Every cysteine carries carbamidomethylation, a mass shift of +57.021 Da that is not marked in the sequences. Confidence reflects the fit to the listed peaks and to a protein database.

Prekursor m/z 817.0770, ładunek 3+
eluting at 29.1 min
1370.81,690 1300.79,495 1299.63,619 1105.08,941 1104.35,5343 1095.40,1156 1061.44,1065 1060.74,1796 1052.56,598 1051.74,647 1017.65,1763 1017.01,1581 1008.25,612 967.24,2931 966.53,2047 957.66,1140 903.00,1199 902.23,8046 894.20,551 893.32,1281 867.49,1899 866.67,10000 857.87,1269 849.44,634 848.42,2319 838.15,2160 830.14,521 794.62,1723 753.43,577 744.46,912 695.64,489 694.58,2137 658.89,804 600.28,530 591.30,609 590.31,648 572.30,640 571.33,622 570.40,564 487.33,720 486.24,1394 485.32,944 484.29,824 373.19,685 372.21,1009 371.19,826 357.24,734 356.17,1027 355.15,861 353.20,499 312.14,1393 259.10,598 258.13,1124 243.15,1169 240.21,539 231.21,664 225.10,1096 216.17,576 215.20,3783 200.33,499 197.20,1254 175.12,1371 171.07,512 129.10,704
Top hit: ELSSTEAGSTVAGAALRPSHHSQR, secure
Modified residues: none
Elemental formula: C100H165N35O37
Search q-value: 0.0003
Species: Homo sapiens
Residues whose order the peaks leave open: E1-L2, T10-V11, G13-R17, P18-Q23
Fragment assignments:
1370.81,690[n/a] 1300.79,495[y12-17 iso1] 1299.63,619[y12-17] 1105.08,941[n/a] 1104.35,5343[y22^2+] 1095.40,1156[n/a] 1061.44,1065[n/a] 1060.74,1796[y21^2+] 1052.56,598[n/a] 1051.74,647[y21-18^2+] 1017.65,1763[n/a] 1017.01,1581[y20^2+] 1008.25,612[y20-18^2+] 967.24,2931[n/a] 966.53,2047[y19^2+] 957.66,1140[y19-18^2+] 903.00,1199[n/a] 902.23,8046[y18^2+] 894.20,551[n/a] 893.32,1281[b19^2+ or y18-18^2+] 867.49,1899[n/a] 866.67,10000[y17^2+] 857.87,1269[n/a] 849.44,634[y7 iso1] 848.42,2319[y7] 838.15,2160[y16^2+] 830.14,521[n/a] 794.62,1723[y15^2+] 753.43,577[n/a] 744.46,912[n/a] 695.64,489[n/a] 694.58,2137[y13^2+] 658.89,804[y12^2+] 600.28,530[n/a] 591.30,609[n/a] 590.31,648[n/a] 572.30,640[n/a] 571.33,622[n/a] 570.40,564[n/a] 487.33,720[n/a] 486.24,1394[n/a] 485.32,944[n/a] 484.29,824[n/a] 373.19,685[n/a] 372.21,1009[y3-18] 371.19,826[n/a] 357.24,734[n/a] 356.17,1027[n/a] 355.15,861[n/a] 353.20,499[n/a] 312.14,1393[b3-18] 259.10,598[n/a] 258.13,1124[n/a] 243.15,1169[b2] 240.21,539[n/a] 231.21,664[n/a] 225.10,1096[b2-18] 216.17,576[n/a] 215.20,3783[a2] 200.33,499[n/a] 197.20,1254[n/a] 175.12,1371[y1] 171.07,512[n/a] 129.10,704[n/a]

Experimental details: The biological source of the sample is Homo sapiens. Cleaved with trypsin. MS/MS on Q Exactive HF, fragmentation by HCD. MS2 resolution: low (0.5 m/z tolerance).